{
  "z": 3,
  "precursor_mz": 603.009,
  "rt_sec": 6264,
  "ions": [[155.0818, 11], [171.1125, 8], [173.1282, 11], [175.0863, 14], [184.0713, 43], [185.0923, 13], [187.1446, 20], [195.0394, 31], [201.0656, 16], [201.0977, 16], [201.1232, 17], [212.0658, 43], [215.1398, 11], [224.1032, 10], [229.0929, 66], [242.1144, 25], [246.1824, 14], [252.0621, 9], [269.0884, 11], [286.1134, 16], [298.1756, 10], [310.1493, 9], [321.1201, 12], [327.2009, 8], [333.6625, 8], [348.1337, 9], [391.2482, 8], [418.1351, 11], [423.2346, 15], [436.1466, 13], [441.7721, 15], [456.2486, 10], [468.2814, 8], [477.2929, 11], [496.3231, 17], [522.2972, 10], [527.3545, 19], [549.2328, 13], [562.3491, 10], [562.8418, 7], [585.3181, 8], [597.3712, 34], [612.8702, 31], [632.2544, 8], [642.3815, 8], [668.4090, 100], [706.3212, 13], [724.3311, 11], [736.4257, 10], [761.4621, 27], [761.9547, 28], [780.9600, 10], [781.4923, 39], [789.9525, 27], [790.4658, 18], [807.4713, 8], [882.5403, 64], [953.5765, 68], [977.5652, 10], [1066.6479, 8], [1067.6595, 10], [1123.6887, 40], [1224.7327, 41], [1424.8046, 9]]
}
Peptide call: NNGPSLTGLATIATHLVK 0.60 or NNGPSITGLATIATHLVK 0.35
The sequence fits with Ile and with Leu.
Precursor neutral mass: 1806.005 Da
Ion assignments for the first candidate: 668.4090 -> y_6, 953.5765 -> y_9, 229.0929 -> b_2, 882.5403 -> y_8, 212.0658 -> b_2-NH3, 1224.7327 -> y_12, 1123.6887 -> y_11, 781.4923 -> y_7, 597.3712 -> y_5, 612.8702 -> y_12²⁺, 761.4621 -> y_15²⁺, 789.9525 -> y_16²⁺, 242.1144 -> internal-GPS, 187.1446 -> internal-LT-CO, 201.1232 -> internal-SL, 496.3231 -> y_4, 201.0977 -> a_2, 286.1134 -> b_3, 441.7721 -> y_8²⁺, 423.2346 -> internal-IATH, 246.1824 -> y_2, 185.0923 -> internal-PS, 477.2929 -> y_9²⁺, 215.1398 -> internal-LT, 173.1282 -> internal-SL-CO, 155.0818 -> internal-GP, 269.0884 -> b_3-NH3, 724.3311 -> b_8-NH3, 456.2486 -> internal-PSLTG, 1067.6595 -> y_10+i, 298.1756 -> internal-PSL, 562.3491 -> y_11²⁺, 780.9600 -> y_16-H2O²⁺, 224.1032 -> internal-GPS-H2O, 310.1493 -> internal-ATH, 468.2814 -> y_9-H2O²⁺, 1066.6479 -> y_10, 171.1125 -> internal-GL, 391.2482 -> y_7²⁺

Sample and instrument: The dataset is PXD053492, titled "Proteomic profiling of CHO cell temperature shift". In terms of species, the sample is from Cricetulus griseus. Proteolytic enzyme: trypsin. Instrument used: Orbitrap Eclipse. Fragmentation used: HCD.